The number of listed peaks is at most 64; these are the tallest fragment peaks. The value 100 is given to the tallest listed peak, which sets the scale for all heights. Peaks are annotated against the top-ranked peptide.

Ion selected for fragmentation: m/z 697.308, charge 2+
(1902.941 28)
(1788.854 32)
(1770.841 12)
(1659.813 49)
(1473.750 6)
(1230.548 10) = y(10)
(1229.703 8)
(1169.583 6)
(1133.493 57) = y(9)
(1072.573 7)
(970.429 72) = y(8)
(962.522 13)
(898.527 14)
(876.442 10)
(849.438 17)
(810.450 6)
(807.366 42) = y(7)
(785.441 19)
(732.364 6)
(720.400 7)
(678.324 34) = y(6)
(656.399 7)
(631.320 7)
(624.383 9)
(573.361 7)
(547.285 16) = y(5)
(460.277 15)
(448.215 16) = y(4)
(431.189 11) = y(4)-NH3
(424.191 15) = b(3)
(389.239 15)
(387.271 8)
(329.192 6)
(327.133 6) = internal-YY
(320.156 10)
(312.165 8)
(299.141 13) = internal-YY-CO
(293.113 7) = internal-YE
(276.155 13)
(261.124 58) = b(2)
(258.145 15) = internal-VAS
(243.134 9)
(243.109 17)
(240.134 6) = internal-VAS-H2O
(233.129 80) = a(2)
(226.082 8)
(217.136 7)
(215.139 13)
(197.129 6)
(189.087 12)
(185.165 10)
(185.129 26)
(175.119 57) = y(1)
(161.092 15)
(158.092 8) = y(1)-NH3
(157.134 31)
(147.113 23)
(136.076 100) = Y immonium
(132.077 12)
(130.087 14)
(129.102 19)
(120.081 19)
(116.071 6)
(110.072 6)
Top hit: YPYYEMVASDR, 99%
Modified residues: none
Monoisotopic mass: 1392.6020 Da
Cleavages seen: 8 of 10
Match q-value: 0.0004
Measured neutral mass: 1392.601 Da

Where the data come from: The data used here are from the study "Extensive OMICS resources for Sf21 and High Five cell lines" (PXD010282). Organisms in this study: Spodoptera frugiperda and Trichoplusia ni. Experimental condition: strain: Sf21; material: cells; extract: tryptic peptides, high pH reversed-phase prefractionated; method: MaxQuant Andromeda peak list, HCD FTMS. The proteins underwent trypsin digestion. The software merged each recognised isotope cluster into one peak at charge 1.